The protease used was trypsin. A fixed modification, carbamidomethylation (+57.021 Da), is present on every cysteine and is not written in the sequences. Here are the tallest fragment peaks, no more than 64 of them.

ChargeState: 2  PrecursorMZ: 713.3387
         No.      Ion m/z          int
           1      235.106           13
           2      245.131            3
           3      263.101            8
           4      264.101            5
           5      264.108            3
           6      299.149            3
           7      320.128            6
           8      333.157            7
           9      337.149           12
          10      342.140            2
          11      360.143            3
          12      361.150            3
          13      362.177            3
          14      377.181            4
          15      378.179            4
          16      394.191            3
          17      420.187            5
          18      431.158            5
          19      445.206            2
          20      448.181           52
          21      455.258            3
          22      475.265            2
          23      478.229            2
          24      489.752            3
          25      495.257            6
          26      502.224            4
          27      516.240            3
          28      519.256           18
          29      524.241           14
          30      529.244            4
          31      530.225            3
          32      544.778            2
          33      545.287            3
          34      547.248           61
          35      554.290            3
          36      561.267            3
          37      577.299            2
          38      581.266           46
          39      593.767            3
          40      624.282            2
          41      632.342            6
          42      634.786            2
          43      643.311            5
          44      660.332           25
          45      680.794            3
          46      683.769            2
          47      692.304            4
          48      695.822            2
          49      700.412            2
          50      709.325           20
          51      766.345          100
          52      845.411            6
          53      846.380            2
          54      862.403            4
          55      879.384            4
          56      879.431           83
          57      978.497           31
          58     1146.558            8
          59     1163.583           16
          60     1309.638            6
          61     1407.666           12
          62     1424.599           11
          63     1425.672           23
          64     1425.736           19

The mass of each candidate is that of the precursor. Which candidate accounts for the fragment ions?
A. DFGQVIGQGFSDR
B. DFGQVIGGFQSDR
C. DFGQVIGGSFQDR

A, DFGQVIGQGFSDR. The b and y ion matches total 15 for A, 12 for B and 11 for C.

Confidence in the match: high, 99%
Matched peaks: {"a2": 235.106, "b2": 263.101, "b3": 320.128, "internal FGQ": 333.157, "y3": 377.181, "a4": 420.187, "b4-NH3": 431.158, "b4": 448.181, "y9²⁺": 489.752, "a5": 519.256, "y4": 524.241, "b5-H2O": 529.244, "b5-NH3": 530.225, "y10-H2O²⁺": 544.778, "b5": 547.248, "y5": 581.266, "a6": 632.342, "b6-NH3": 643.311, "b6": 660.332, "y6-NH3": 692.304, "y6": 709.325, "y7": 766.345, "b8": 845.411, "y8-NH3": 862.403, "y8": 879.431, "y9": 978.497, "y11-NH3": 1146.558, "y11": 1163.583, "prec": 1425.672}